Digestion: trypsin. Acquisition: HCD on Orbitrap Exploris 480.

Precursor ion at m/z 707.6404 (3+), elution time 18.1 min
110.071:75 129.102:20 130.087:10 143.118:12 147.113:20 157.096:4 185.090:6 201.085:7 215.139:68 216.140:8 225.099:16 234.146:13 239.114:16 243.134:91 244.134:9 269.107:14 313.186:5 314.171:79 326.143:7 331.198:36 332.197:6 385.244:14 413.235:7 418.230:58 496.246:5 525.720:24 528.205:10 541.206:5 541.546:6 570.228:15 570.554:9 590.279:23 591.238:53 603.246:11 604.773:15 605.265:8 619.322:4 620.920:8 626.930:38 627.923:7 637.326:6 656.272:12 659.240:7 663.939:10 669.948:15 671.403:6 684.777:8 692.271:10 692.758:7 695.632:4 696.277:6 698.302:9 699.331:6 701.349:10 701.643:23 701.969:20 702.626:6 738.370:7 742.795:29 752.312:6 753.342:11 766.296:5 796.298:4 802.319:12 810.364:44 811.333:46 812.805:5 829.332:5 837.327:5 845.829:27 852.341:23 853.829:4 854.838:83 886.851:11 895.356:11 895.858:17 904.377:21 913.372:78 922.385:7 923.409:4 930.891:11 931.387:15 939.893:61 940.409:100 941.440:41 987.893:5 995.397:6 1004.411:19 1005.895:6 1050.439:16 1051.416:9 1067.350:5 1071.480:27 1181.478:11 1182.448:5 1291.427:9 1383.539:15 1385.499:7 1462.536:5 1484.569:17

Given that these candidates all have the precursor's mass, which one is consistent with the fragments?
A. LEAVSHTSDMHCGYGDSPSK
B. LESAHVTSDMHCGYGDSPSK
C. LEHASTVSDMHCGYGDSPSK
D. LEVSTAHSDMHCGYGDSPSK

(A)

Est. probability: 0.99
Marked peaks:
110.071 imm. H
129.102 y1-H2O
130.087 y1-NH3
147.113 y1
157.096 y3-H2O²⁺
185.090 SP internal
215.139 a2
225.099 SH internal
234.146 y2
239.114 HT internal
243.134 b2
269.107 MH internal
313.186 y3-H2O
314.171 b3
326.143 SHT internal
331.198 y3
385.244 a4
413.235 b4
418.230 y4
525.720 y10²⁺
590.279 y6
591.238 y11²⁺
604.773 b11²⁺
619.322 b6-H2O
626.930 y18³⁺
637.326 b6
656.272 b12²⁺
669.948 y19³⁺
684.777 b13²⁺
692.271 y13²⁺
701.643 prec-H2O³⁺
701.969 prec-NH3³⁺
738.370 b7
742.795 y14²⁺
753.342 y7
802.319 y15-H2O²⁺
810.364 y8
811.333 y15²⁺
845.829 y16-H2O²⁺
852.341 b16²⁺
854.838 y16²⁺
886.851 b17-H2O²⁺
895.356 y9-H2O
895.858 b17²⁺
904.377 y17²⁺
913.372 y9
930.891 y18-H2O²⁺
931.387 y18-NH3²⁺
939.893 y18²⁺
987.893 b19²⁺
995.397 y19-H2O²⁺
1004.411 y19²⁺
1050.439 y10
1071.480 b10
1181.478 y11
1383.539 y13
1484.569 y14